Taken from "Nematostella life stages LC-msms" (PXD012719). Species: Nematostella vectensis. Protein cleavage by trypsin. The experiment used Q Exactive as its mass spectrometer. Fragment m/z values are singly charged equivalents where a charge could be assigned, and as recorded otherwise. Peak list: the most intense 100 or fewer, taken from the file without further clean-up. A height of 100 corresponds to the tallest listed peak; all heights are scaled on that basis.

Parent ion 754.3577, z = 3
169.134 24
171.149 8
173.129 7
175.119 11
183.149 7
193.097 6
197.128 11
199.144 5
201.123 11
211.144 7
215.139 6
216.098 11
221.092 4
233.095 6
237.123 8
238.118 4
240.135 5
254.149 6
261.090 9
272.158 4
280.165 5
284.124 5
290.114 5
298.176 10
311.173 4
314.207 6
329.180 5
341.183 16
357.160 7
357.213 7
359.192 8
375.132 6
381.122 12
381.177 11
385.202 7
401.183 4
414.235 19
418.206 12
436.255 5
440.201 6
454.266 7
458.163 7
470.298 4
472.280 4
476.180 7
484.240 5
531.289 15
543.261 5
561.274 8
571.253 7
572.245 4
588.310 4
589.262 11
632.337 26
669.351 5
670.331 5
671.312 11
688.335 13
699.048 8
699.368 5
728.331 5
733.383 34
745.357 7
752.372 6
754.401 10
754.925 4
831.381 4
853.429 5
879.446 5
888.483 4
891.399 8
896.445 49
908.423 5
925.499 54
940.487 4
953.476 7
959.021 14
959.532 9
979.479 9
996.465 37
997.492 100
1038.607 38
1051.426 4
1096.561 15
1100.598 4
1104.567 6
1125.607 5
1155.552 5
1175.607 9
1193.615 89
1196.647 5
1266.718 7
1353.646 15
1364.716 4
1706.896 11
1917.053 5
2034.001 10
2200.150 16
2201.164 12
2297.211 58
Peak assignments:
ion	m/z
y(1)	175.119
y(3)	418.206
y(4)	531.289
y(5)	632.337
y(6)	733.383
y(7)	896.445
y(8)	997.492
y(9)	1096.561
y(10)	1193.615
y(11)	1353.646
b(2)	261.090
b(3)	375.132
b(4)	476.180
b(5)	589.262
b(6)	688.335
b(7)	745.357
b(8)	908.423
y(3)-NH3	401.183
y(8)-H2O	979.479
y(10)-H2O	1175.607
y(10)-H2O++	588.310
b(5)-H2O	571.253
b(5)-NH3	572.245
b(6)-H2O	670.331
b(6)-NH3	671.312
b(7)-NH3	728.331
b(8)-NH3	891.399
b(9)-NH3	1051.426
a(2)	233.095
a(5)	561.274
int PV-CO	169.134
int VT-CO	173.129
int GY-CO	193.097
int PV	197.128
int VT	201.123
int TL	215.139
int NT	216.098
int GY	221.092
int PVT-H2O	280.165
int PVT	298.176
int NTL-H2O	311.173
int TLV	314.207
int NTL	329.180
int C(+57.02)PV	357.160
int GYC(+57.02)	381.122
Possible peptides:
1. MENTLVGYC(+57.02)PVTYTTLNER [0.99]
Elemental formula: C97H153N25O33S2
Theoretical neutral mass: 2260.0504 Da
Precursor mass error: +0.4 ppm
Explained intensity: 54%
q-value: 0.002
Organism: Nematostella vectensis